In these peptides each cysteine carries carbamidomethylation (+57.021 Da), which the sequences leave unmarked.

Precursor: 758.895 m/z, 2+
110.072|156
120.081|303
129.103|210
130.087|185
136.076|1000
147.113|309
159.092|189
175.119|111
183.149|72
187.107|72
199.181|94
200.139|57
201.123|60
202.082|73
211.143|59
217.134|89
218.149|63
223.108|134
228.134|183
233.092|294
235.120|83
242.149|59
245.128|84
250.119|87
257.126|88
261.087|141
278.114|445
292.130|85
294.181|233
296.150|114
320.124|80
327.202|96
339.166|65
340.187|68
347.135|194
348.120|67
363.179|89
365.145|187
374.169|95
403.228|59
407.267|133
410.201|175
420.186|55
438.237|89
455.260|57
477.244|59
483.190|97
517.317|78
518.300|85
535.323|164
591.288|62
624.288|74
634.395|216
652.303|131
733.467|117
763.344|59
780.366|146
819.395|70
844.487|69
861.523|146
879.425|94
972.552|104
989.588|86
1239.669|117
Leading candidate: YNSYQQVVQLFK (99%)
Modified residues: none
Elemental formula: C71H105N17O20
Monoisotopic mass: 1515.7722 Da
Share of listed intensity explained: 63%
Bond coverage: 10 of 11
Organism: Caenorhabditis elegans
Order taken from the database: Y1-N2
Interpreted peaks: 120.081 is immonium F | 129.103 is y(1)-H2O | 130.087 is y(1)-NH3 | 136.076 is immonium Y | 147.113 is y(1) | 200.139 is internal QV-CO | 202.082 is internal NS | 228.134 is internal QV | 242.149 is internal QL | 250.119 is a(2) | 257.126 is internal QQ | 261.087 is b(2)-NH3 | 278.114 is b(2) | 292.130 is internal YQ | 294.181 is y(2) | 327.202 is internal QVV | 347.135 is b(3)-H2O | 348.120 is b(3)-NH3 | 365.145 is b(3) | 407.267 is y(3) | 420.186 is internal YQQ | 455.260 is internal QQVV | 517.317 is y(4)-H2O | 518.300 is y(4)-NH3 | 535.323 is y(4) | 634.395 is y(5) | 733.467 is y(6) | 844.487 is y(7)-NH3 | 861.523 is y(7) | 972.552 is y(8)-NH3 | 989.588 is y(8) | 1239.669 is y(10)

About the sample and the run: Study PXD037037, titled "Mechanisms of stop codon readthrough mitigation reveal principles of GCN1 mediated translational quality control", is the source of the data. Species in the dataset: Caenorhabditis elegans and Homo sapiens. The protein sample was treated with trypsin for digestion. The peptide ions were fragmented by HCD; the mass spectrometer was Q Exactive HF.